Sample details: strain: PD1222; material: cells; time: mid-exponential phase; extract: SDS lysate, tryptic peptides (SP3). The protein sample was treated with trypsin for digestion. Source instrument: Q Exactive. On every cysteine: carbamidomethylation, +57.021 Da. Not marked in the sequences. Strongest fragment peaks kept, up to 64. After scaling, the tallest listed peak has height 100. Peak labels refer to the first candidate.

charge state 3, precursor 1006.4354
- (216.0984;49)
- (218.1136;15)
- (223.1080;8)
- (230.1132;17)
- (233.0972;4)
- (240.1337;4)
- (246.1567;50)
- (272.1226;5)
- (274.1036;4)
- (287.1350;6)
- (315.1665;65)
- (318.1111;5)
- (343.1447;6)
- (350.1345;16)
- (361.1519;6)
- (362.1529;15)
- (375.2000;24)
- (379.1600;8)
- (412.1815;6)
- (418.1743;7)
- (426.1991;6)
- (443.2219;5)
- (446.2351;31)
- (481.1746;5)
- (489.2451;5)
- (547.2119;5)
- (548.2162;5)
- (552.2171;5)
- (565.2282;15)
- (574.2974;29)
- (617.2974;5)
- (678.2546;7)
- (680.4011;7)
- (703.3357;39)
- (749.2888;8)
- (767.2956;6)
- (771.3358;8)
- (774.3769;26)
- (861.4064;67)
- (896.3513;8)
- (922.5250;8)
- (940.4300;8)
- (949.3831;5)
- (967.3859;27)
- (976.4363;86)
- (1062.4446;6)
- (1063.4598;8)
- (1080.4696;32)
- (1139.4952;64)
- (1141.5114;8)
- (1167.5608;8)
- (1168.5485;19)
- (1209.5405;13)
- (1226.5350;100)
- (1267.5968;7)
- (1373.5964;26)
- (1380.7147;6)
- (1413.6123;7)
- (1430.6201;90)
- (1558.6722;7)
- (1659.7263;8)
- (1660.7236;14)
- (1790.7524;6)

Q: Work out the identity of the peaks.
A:
246.1567,y_2 +AR
375.2000,y_3 +E
446.2351,y_4 +A
574.2974,y_5 +Q
703.3357,y_6 +E
774.3769,y_7 +A
861.4064,y_8 +S
976.4363,y_9 +D
1139.4952,y_10 +Y
1226.5350,y_11 +S
1373.5964,y_12 +F
1430.6201,y_13 +G
1558.6722,y_14 +Q
1659.7263,y_15 +T
1790.7524,y_16 +M
216.0984,b_2 +SQ
379.1600,b_3 +Y
565.2282,b_5 +GE
767.2956,b_7 +MA
896.3513,b_8 +E
967.3859,b_9 +A
1080.4696,b_10 +L
1413.6123,y_13-NH3
771.3358,y_14-NH3++
361.1519,b_3-H2O
418.1743,b_4-H2O
547.2119,b_5-H2O
678.2546,b_6-H2O
749.2888,b_7-H2O
949.3831,b_9-H2O
1062.4446,b_10-H2O
1209.5405,b_11-H2O
230.1132,internal-TQ
233.0972,internal-MT
272.1226,internal-AEA
274.1036,internal-DSA
287.1350,internal-TQG
318.1111,internal-GEM
350.1345,internal-YGE
481.1746,internal-YGEM
1660.7236,y_15 M+1

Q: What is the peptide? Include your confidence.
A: SQYGEMAEALFMTQGFSYDSAEQAEAR (prob. 99%)

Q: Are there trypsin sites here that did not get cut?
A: No.

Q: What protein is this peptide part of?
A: O-succinylhomoserine sulfhydrylase (metZ, A1BA18), residues 28 to 54.